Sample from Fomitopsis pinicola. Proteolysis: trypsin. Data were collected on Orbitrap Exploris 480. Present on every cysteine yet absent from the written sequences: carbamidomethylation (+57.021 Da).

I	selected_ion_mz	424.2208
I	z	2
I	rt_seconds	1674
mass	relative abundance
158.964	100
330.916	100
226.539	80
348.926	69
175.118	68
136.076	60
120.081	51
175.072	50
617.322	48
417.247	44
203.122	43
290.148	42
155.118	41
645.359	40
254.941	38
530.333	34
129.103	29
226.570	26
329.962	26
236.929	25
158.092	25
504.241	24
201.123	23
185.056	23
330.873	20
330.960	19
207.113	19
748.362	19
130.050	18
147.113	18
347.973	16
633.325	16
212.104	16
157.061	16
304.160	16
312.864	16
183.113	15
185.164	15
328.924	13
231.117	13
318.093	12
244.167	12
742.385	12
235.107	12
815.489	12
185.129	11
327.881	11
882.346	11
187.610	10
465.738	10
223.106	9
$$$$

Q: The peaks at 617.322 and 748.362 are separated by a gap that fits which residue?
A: The gap amounts to 131.040; the matching residue is methionine (M) at residue mass 131.040.

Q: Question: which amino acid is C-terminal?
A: Arginine (R).

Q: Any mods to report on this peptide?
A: The answer is no.

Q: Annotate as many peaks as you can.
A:
- y1, 175.118
- y5, 617.322
- a2, 203.122
- y2, 290.148
- y1-NH3, 158.092
- y4, 504.241
- y6, 748.362
- b2, 231.117

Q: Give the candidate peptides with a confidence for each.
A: VMIVDDR (near certain, 98%)
Likely interfering peptide: DSDILER (2+), giving y2 304.160, b3 318.093, y3 417.247, y4 530.333, y5 645.359